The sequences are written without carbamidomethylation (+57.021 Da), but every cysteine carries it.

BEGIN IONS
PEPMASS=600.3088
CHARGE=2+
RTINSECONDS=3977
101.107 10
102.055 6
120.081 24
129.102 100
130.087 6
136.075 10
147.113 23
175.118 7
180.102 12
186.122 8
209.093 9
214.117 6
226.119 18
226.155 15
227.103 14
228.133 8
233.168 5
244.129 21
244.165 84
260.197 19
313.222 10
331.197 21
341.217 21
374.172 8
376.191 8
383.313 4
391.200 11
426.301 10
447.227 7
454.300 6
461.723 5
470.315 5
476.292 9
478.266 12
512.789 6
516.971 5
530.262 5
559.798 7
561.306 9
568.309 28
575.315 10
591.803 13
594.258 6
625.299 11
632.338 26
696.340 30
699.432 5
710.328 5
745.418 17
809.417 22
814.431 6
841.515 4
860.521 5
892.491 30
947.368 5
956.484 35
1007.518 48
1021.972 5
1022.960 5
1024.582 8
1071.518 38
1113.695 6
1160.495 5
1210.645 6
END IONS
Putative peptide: KDFLAM(ox)FSPK
Posterior probability: 99%
Modified residues: oxidation on M6; Calculated mass: 1198.6056 Da; Mass error: -2.2 ppm; Explained intensity: 71%; Species: Homo sapiens; Residues whose order the peaks leave open: none
Assigned peaks: 101.107 a1, 120.081 imm F, 129.102 y1-H2O, 130.087 y1-NH3, 147.113 y1, 226.119 b2-H2O, 226.155 y2-H2O, 227.103 b2-NH3, 244.129 b2, 244.165 y2, 331.197 y3, 374.172 b3-NH3, 391.200 b3, 447.227 internal DFLA, 478.266 y4, 561.306 y5-CH4SO, 568.309 p-CH4SO 2+, 575.315 b5, 591.803 p-NH3 2+, 625.299 y5, 632.338 y6-CH4SO, 696.340 y6, 809.417 y7, 892.491 y8-CH4SO, 956.484 y8, 1007.518 y9-CH4SO, 1071.518 y9

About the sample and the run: Origin (species): Homo sapiens. The digestion used trypsin. The experiment used HCD for fragmentation.